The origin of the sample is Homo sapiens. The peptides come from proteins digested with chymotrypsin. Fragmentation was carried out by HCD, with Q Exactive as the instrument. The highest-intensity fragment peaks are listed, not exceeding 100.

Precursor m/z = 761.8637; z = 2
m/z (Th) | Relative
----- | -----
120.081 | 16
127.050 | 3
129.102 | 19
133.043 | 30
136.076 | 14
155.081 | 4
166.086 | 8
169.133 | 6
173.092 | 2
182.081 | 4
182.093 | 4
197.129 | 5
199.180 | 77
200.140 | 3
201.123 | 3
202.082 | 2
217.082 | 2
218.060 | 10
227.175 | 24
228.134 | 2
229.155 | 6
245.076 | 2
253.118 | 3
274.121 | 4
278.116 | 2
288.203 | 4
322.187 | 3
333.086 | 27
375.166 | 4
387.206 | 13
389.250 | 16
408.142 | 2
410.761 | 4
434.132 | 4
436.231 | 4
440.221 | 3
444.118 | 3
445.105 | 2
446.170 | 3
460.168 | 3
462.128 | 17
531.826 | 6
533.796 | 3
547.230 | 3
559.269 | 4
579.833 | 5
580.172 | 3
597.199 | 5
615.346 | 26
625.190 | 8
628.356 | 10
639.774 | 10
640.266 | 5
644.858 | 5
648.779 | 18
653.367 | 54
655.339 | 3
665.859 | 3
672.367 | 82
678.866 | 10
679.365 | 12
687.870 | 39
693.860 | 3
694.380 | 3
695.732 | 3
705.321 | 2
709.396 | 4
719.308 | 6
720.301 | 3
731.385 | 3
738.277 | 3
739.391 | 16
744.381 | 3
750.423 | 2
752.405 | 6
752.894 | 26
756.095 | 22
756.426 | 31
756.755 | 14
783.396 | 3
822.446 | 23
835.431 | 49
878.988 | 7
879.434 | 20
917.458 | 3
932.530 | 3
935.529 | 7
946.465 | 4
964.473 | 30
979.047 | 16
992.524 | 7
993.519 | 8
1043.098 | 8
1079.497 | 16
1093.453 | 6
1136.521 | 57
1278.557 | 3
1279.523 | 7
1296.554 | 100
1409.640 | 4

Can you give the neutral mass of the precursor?
Taking the proton mass 1.00728 off the m/z and then multiplying by 2 gives 1521.713 Da.

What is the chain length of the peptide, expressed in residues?
13 residues long.

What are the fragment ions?
288.203 [y2 +RL], 389.250 [y3 +T], 615.346 [y5 +PE], 672.367 [y6 +G], 835.431 [y7 +Y], 964.473 [y8 +E], 1079.497 [y9 +D], 1136.521 [y10 +G], 1296.554 [y11 +C(+57.02)], 648.779 [y11^2], 1409.640 [y12 +I], 705.321 [y12^2], 227.175 [b2 +LI], 387.206 [b3 +C(+57.02)], 655.339 [y6-NH3], 946.465 [y8-H2O], 1279.523 [y11-NH3], 639.774 [y11-H2O^2], 640.266 [y11-NH3^2], 199.180 [a2], 155.081 [internal GP], 217.082 [internal DE-CO], 218.060 [internal C(+57.02)G], 245.076 [internal DE], 274.121 [internal IC(+57.02)], 333.086 [internal C(+57.02)GD], 408.142 [internal DEY], 446.170 [internal IC(+57.02)GD], 462.128 [internal C(+57.02)GDE], 133.043 [C(cam) immonium], 136.076 [Y immonium]

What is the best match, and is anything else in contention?
LIC(+57.02)GDEYGPETRL (prob. 99%)

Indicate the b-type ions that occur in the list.
b2 and b3.

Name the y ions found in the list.
y2, y3, y5, y6, y7, y8, y9, y10, y11 and y12.